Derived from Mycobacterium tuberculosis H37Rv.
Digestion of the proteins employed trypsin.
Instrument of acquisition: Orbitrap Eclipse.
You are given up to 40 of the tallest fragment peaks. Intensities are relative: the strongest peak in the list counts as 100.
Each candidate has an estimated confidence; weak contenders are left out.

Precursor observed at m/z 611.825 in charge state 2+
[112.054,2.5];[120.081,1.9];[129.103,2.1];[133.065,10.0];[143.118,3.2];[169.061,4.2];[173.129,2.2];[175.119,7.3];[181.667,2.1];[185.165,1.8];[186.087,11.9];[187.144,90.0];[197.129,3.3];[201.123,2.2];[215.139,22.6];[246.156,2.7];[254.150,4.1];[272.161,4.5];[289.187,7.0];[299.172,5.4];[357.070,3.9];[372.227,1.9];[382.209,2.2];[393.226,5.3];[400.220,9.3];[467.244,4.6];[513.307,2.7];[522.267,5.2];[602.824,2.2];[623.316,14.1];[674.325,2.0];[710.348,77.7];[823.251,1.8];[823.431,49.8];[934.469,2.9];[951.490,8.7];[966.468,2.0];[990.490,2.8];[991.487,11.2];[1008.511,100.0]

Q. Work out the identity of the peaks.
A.
m/z 1008.511: y9
m/z 187.144: a2
m/z 710.348: y6
m/z 823.431: y7
m/z 215.139: b2
m/z 623.316: y5
m/z 186.087: internal-GQ
m/z 991.487: y9-17
m/z 400.220: b4
m/z 951.490: y8
m/z 175.119: y1
m/z 299.172: internal-LGQ
m/z 393.226: y3
m/z 522.267: y4
m/z 467.244: y8-18^2
m/z 272.161: b3
m/z 254.150: b3-18
m/z 197.129: b2-18
m/z 934.469: y8-17
m/z 513.307: b5
m/z 246.156: y2
m/z 602.824: parent-18^2
m/z 173.129: internal-IS-28
m/z 382.209: b4-18
m/z 201.123: internal-IS
m/z 120.081: immonium F
m/z 372.227: a4

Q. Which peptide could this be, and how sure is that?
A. TLGQISTEFAR (99%)

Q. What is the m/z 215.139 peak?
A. The ion observed at m/z 215.139 is b2. It represents the first 2 residues (TL), charge 1+.